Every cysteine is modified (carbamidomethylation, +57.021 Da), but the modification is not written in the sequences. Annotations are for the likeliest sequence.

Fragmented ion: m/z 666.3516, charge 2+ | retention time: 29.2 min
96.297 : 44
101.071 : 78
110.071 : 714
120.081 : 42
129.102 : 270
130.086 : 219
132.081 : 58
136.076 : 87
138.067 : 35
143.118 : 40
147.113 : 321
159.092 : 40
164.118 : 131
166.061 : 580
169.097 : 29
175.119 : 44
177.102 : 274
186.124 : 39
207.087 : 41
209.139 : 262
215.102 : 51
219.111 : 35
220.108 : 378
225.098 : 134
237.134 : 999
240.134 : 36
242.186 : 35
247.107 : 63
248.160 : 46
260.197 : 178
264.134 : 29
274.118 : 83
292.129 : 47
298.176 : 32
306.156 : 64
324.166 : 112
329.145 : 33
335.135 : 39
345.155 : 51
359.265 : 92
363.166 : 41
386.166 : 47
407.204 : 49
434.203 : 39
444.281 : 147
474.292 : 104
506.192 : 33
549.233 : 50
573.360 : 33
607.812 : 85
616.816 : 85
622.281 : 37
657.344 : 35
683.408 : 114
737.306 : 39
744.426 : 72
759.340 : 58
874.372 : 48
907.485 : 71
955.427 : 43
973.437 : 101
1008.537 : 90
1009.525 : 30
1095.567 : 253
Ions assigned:
- y1 +K, 147.113
- y2 +L, 260.197
- y3 +V, 359.265
- y4 +D, 474.292
- y5 +V, 573.360
- y7 +GN, 744.426
- y8 +Y, 907.485
- y9 +T, 1008.537
- y10 +S, 1095.567
- y11++ +H, 616.816
- b2 +VH, 237.134
- b3 +S, 324.166
- b7, 759.340
- b9 +VD, 973.437
- y1-H2O, 129.102
- y1-NH3, 130.086
- y2-H2O, 242.186
- y11-H2O++, 607.812
- b3-H2O, 306.156
- b4-H2O, 407.204
- b9-H2O, 955.427
- a2, 209.139
- precursor-H2O++, 657.344
- int. HS-H2O, 207.087
- int. VD, 215.102
- int. HS, 225.098
- int. NVD, 329.145
- int. YGN, 335.135
- int. GNVD, 386.166
- int. YGNV, 434.203
- imm. H, 110.071
- imm. Y, 136.076
Candidate: VHSTYGNVDVLK (confident, 99%)
Modified residues: none | Theoretical neutral mass: 1330.6881 Da | Matched intensity: 63% | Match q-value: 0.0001 | From protein: Dimethyl sulfoxide reductase DmsA (dmsA, P18775) | Protein positions: 706-717 | Species: Escherichia coli | Neutral mass: 1330.689 Da

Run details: Species sampled: Escherichia coli. The sample was digested using trypsin. The fragmentation method was HCD, and the measurements were made on Q Exactive.